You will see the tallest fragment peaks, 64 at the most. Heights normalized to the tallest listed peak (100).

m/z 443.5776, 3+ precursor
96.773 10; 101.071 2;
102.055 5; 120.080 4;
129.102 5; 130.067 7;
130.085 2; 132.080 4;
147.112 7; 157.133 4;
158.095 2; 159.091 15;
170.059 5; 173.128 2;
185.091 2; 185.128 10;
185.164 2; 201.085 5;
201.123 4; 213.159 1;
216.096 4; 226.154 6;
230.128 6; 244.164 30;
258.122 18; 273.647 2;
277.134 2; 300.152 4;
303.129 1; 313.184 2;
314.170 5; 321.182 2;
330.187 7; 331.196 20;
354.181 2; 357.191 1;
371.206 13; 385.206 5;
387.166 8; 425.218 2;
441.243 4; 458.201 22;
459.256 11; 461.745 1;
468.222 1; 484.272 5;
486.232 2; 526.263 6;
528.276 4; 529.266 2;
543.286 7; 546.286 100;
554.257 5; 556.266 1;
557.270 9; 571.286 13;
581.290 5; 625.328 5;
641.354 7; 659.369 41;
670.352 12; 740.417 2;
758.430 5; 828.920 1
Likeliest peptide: WAIAEVLSQSPK
Probability: 99%
Competing matches: -
Calculated mass: 1327.7136 Da; Error: -2.0 ppm; Matched intensity: 77%; Bonds covered: 9 of 11
Fragment annotation:
96.773 10 = ?; 101.071 2 = immonium Q;
102.055 5 = immonium E; 120.080 4 = ?;
129.102 5 = y(1)-H2O; 130.067 7 = ?;
130.085 2 = y(1)-NH3; 132.080 4 = ?;
147.112 7 = y(1); 157.133 4 = int. AI-CO;
158.095 2 = ?; 159.091 15 = immonium W;
170.059 5 = ?; 173.128 2 = int. LS-CO;
185.091 2 = int. SP; 185.128 10 = int. AI;
185.164 2 = int. VL-CO; 201.085 5 = int. AE;
201.123 4 = int. LS; 213.159 1 = int. VL;
216.096 4 = int. SQ; 226.154 6 = y(2)-H2O;
230.128 6 = y(4)++; 244.164 30 = y(2);
258.122 18 = b(2); 273.647 2 = y(5)++;
277.134 2 = ?; 300.152 4 = int. AEV;
303.129 1 = int. SQS; 313.184 2 = y(3)-H2O;
314.170 5 = y(3)-NH3; 321.182 2 = y(6)-H2O++;
330.187 7 = y(6)++; 331.196 20 = y(3);
354.181 2 = ?; 357.191 1 = ?;
371.206 13 = b(3); 385.206 5 = int. AIAE;
387.166 8 = ?; 425.218 2 = ?;
441.243 4 = y(4)-H2O; 458.201 22 = ?;
459.256 11 = y(4); 461.745 1 = ?;
468.222 1 = ?; 484.272 5 = ?;
486.232 2 = ?; 526.263 6 = ?;
528.276 4 = y(5)-H2O; 529.266 2 = ?;
543.286 7 = a(5); 546.286 100 = y(5);
554.257 5 = ?; 556.266 1 = ?;
557.270 9 = ?; 571.286 13 = b(5);
581.290 5 = ?; 625.328 5 = ?;
641.354 7 = y(6)-H2O; 659.369 41 = y(6);
670.352 12 = b(6); 740.417 2 = ?;
758.430 5 = y(7); 828.920 1 = ?

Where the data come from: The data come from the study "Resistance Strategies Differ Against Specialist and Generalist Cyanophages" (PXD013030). Proteins were cut into peptides with trypsin. Mass spectrometer: Q Exactive. Fragmentation method: HCD.